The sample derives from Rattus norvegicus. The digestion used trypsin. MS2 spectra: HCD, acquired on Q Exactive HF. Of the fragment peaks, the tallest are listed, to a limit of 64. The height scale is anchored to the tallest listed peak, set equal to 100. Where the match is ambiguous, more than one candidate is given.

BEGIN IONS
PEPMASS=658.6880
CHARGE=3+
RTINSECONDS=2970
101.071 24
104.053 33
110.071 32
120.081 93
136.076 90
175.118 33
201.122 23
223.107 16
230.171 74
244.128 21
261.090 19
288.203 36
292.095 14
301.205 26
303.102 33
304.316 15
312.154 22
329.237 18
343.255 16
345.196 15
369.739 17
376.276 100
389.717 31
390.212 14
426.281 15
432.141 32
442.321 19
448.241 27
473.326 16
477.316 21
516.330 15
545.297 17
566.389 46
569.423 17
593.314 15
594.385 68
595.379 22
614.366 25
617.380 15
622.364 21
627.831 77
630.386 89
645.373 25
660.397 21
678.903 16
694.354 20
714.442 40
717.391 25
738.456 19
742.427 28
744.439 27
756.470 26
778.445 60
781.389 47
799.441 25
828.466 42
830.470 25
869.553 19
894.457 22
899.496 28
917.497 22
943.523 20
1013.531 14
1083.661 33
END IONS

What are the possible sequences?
{"[TMT6plex]-ITDTGLSYLSTMSSLR": "99%"}

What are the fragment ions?
y1 (175.12), y2 (288.20), y5 (593.31), y6 (694.35), y7 (781.39), y8 (894.46), b1 (343.26), b5 (717.39), b6 (830.47), b7 (917.50), b7-H2O (899.50), imm(M) (104.05), imm(Y) (136.08), whole tag (230.17)

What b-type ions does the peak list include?
b1, b5, b6 and b7.

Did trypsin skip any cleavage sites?
Zero missed sites.

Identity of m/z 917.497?
m/z 917.497 is identified as b7, representing the first 7 residues (ITDTGLS), charge 1+.

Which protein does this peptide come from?
F-box/LRR-repeat protein 16 (Fbxl16, Q5MJ12), residues 385 to 400.